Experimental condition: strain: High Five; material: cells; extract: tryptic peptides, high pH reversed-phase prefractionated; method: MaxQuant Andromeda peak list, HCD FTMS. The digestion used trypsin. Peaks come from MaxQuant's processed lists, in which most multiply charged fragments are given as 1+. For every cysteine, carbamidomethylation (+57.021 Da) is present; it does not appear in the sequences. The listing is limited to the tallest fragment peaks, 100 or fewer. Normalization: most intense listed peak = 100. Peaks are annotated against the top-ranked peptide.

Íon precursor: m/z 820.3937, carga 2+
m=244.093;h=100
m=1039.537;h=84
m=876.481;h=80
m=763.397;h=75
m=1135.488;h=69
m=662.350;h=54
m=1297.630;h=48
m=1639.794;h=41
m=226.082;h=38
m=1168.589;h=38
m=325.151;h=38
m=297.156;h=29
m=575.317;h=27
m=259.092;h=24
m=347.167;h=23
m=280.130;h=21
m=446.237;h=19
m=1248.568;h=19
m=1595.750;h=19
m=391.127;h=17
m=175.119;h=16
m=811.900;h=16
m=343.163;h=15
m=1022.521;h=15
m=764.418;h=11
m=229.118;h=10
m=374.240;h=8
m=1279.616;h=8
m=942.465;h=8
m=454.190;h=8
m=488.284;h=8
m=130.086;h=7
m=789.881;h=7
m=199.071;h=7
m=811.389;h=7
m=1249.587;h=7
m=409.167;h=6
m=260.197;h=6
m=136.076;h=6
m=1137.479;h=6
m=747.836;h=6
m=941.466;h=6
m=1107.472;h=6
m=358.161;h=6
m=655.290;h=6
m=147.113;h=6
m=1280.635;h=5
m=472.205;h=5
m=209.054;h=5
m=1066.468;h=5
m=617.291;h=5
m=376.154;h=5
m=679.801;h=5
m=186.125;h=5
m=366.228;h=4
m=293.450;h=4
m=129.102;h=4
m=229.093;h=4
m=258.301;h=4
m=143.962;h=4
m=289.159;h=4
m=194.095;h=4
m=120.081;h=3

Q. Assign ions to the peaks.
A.
147.113: y1
260.197: y2
374.240: y3
488.284: y4
575.317: y5
662.350: y6
763.397: y7
876.481: y8
1039.537: y9
1168.589: y10
1297.630: y11
244.093: b2
343.163: b3
472.205: b4
129.102: y1-H2O
130.086: y1-NH3
1022.521: y9-NH3
1279.616: y11-H2O
226.082: b2-H2O
325.151: b3-H2O
454.190: b4-H2O
1135.488: b10-NH3
811.389: precursor-H2O++
1639.794: precursor
229.093: int. NN
229.118: int. VE
259.092: int. EE
358.161: int. VEE
136.076: imm(Y)

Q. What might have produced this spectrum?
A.
  ENVEEYLTSSNNLK - 0.99

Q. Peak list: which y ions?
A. y1, y2, y3, y4, y5, y6, y7, y8, y9, y10 and y11.

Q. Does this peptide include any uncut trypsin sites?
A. None present.

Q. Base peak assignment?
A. At m/z 244.093: b2, corresponding to the first 2 residues (EN), charge 1+.

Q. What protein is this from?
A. Signal recognition particle receptor subunit beta (LOC113498464, A0A7E5W0W9, Trichoplusia ni), residues 81 to 94.